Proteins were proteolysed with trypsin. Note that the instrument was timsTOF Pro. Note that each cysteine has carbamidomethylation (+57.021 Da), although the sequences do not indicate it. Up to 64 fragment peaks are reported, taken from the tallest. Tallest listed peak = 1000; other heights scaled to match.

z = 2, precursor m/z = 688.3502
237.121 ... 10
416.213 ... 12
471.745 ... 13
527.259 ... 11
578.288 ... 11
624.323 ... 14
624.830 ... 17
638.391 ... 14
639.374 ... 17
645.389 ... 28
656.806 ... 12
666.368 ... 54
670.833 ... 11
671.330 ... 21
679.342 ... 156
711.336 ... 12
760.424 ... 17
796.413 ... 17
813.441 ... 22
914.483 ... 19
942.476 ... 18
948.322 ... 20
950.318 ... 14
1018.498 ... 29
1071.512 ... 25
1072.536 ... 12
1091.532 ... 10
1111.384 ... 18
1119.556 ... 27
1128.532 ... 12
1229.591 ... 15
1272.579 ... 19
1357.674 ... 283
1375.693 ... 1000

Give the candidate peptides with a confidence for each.
QRPNGIFEETGK (confidence 99%)

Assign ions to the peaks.
precursor = 1375.693, precursor-18(2+) = 679.342, b6 = 666.368, b9 = 1071.512, b7 = 813.441, a8 = 914.483, b8 = 942.476, y11(2+) 13C = 624.830, b7-17 = 796.413, b11 = 1229.591, y11(2+) = 624.323, b8(2+) = 471.745, y4-18 = 416.213, b9-18(2+) = 527.259, y10 = 1091.532
Probable second peptide in the scan: EKTEEDLVNATK (2+, m/z 688.85): y6 = 645.389, y7 = 760.424, y9 = 1018.498, y10 = 1119.556